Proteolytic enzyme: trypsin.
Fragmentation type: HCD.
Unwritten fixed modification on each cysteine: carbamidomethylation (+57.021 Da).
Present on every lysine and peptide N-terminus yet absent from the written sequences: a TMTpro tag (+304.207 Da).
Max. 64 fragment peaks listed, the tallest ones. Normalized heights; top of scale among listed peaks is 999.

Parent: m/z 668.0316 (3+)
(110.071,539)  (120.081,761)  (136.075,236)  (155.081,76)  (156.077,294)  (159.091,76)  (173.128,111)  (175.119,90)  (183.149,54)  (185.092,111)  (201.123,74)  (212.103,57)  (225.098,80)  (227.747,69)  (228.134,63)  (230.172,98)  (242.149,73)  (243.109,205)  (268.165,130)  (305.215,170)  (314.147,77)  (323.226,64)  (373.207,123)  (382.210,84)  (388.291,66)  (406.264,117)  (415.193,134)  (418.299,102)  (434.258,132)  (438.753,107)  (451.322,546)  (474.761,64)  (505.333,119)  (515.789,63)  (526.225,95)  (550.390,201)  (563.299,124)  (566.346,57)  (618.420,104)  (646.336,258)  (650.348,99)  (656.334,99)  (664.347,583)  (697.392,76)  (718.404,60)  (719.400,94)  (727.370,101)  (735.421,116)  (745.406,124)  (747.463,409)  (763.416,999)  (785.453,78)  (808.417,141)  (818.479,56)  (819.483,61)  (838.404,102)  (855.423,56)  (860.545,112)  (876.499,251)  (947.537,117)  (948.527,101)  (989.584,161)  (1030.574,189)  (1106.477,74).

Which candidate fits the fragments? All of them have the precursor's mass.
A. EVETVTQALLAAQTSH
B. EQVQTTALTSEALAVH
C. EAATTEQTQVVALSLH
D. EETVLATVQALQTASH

Result: D, EETVLATVQALQTASH. b and y ions matched: 5 for A, 2 for B, 2 for C and 12 for D.

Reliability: confident, 99%
Fragment annotation:
156.077  y1
243.109  y2
314.147  y3
415.193  y4
656.334  y6
727.370  y7
434.258  b1
563.299  b2
664.347  b3
763.416  b4
876.499  b5
947.537  b6
225.098  y2-H2O
526.225  y5-NH3
838.404  y8-NH3
646.336  b3-H2O
745.406  b4-H2O
1030.574  b7-H2O
406.264  a1
735.421  a4
173.128  TV-CO internal
201.123  TV internal
228.134  VQ internal
242.149  LQ internal
110.071  immonium H
305.215  intact tag